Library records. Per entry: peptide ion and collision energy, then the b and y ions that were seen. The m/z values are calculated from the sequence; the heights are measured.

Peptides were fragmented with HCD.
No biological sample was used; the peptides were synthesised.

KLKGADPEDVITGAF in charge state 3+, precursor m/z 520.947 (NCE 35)
166.086	100	y1
237.123	12	y2
242.186	3	b2
294.145	2	y3
307.187	2	b6++
370.281	1	b3
395.193	2	y4
420.235	1	b8++
477.748	28	b9++
498.340	2	b5
527.282	37	b10++
583.824	4	b11++
613.367	9	b6
634.348	1	b12++
662.859	4	b13++
839.462	2	b8
954.489	8	b9
1053.557	11	b10

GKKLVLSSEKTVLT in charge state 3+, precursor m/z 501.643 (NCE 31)
120.066	100	y1
186.124	15	b2
233.150	16	y2
263.689	3	b5++
314.219	9	b3
320.231	13	b6++
363.747	6	b7++
407.263	1	b8++
427.303	14	b4
471.785	2	b9++
489.279	1	y9++
526.371	26	b5
535.832	7	b10++
561.361	5	y5
586.356	23	b11++
635.890	58	b12++
639.455	19	b6
659.403	4	y12++
690.403	6	y6
692.432	28	b13++
726.487	7	b7
777.435	9	y7
813.519	1	b8
864.467	14	y8
942.562	4	b9
1070.657	3	b10

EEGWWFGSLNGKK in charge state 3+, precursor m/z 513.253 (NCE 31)
147.113	10	y1
259.092	6	b2
275.208	2	y2
280.182	3	y5++
316.114	2	b3
323.698	6	y6++
332.229	7	y3
352.208	24	y7++
425.743	52	y8++
446.272	18	y4
502.193	3	b4
518.782	66	y9++
559.356	11	y5
611.822	5	y10++
640.333	31	y11++
646.388	17	y6
688.273	5	b5
703.410	100	y7
704.854	2	y12++
850.478	42	y8
1036.557	12	y9

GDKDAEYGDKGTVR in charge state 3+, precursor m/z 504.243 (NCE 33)
173.056	8	b2
175.119	16	y1
274.187	3	y2
280.679	19	y5++
301.151	5	b3
338.193	10	y6++
366.704	16	y7++
375.235	6	y3
416.178	15	b4
432.257	81	y4
448.235	68	y8++
487.215	8	b5
512.757	18	y9++
548.275	44	y10++
560.352	26	y5
605.789	100	y11++
616.257	23	b6
669.836	27	y12++
675.378	13	y6
732.400	37	y7
779.321	10	b7
836.342	3	b8
895.463	18	y8
951.369	6	b9
1024.506	3	y9
1095.543	2	y10